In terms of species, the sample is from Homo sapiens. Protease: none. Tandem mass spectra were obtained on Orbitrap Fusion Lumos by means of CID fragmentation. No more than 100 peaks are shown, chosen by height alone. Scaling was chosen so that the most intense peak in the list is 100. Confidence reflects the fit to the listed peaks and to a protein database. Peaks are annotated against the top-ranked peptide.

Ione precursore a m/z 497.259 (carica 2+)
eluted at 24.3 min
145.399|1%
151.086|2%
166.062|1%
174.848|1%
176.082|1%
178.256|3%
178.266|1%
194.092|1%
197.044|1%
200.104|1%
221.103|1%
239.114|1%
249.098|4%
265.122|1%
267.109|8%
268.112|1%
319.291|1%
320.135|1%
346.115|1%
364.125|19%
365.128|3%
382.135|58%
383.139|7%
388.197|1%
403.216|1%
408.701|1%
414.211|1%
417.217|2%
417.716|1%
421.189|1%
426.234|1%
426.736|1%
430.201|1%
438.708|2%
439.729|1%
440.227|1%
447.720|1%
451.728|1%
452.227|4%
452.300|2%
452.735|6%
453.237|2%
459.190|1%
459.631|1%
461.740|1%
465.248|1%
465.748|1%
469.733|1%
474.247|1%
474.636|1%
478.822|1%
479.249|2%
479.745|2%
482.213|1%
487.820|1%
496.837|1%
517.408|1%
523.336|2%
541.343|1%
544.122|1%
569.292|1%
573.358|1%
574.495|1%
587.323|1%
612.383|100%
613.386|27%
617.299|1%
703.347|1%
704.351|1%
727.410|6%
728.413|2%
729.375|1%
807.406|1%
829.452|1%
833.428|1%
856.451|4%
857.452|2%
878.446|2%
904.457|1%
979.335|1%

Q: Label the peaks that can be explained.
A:
- y6, 612.383
- y7, 727.410
- y8, 856.451
- b2, 267.109
- b3, 382.135
- b7, 833.428
- b7(2+), 417.217
- b8, 904.457
- b8(2+), 452.735
- b2-H2O, 249.098
- b3-H2O, 364.125
- b7-NH3(2+), 408.701
- a2, 239.114
- int. PRVV, 452.300
- int. PRVVA, 523.336
- b2 M+1, 268.112
- b3-H2O M+1, 365.128
- b3 M+1, 383.139
- b7(2+) M+1, 417.716
- b8(2+) M+1, 453.237
- y6 M+1, 613.386
- y7 M+1, 728.413
- y8 M+1, 857.452

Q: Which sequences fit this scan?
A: HEDPRVVAA (near certain, 99%)

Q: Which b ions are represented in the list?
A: b2, b3, b7 and b8.

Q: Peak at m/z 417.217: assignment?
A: The peak at m/z 417.217 belongs to b7(2+), i.e. the first 7 residues (HEDPRVV), charge 2+.